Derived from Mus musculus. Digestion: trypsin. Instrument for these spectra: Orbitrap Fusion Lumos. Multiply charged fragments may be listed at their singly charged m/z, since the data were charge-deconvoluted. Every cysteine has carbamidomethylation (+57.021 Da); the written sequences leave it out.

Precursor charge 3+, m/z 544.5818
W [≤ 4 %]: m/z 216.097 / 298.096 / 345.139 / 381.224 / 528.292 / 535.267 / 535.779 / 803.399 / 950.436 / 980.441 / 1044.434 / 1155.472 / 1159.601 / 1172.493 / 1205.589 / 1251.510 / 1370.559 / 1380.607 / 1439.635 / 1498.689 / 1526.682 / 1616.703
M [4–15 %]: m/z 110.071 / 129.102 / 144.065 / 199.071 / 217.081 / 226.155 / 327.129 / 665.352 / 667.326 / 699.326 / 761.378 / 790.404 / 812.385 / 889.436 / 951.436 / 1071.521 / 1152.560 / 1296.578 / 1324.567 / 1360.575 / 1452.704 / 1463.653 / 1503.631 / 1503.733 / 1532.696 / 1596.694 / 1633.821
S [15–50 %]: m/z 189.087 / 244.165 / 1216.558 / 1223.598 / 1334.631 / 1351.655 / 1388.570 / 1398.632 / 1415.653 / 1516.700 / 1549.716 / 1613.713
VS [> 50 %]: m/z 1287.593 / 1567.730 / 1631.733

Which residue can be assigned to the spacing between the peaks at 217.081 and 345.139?
The gap comes to 128.058. The residue that fits is glutamine (Q), residue mass 128.059.

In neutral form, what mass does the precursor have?
1630.724 Da, which is the difference m/z − 1.00728 multiplied by 3.

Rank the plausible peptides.
DTQAM(ox)KEM(ox)HFHPK, probability 99%

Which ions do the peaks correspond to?
1631.733  precursor
1287.593  y10
1398.632  y11-NH3
1415.653  y11
1223.598  y10-CH4SO
244.165  y2
1516.700  y12
1351.655  y11-CH4SO
189.087  a2
1216.558  y9
1388.570  b11
217.081  b2
1360.575  a11
1324.567  b11-CH4SO
1152.560  y9-CH4SO
129.102  y1-H2O
1452.704  y12-CH4SO
812.385  y6
199.071  b2-H2O
110.071  immonium H
665.352  y5
699.326  y11-H2O++
327.129  b3-H2O
226.155  y2-H2O
528.292  y4
1498.689  y12-H2O
1370.559  b11-H2O
381.224  y3
535.267  y8++
1251.510  b10
345.139  b3

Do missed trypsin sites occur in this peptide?
1 (after K6).

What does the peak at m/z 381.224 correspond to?
m/z 381.224 is identified as y3, representing the last 3 residues (HPK), charge 1+.

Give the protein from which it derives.
Pyruvate carboxylase, mitochondrial (Pc, Q05920), residues 1091 to 1103; number of other genes with the same peptide: 1.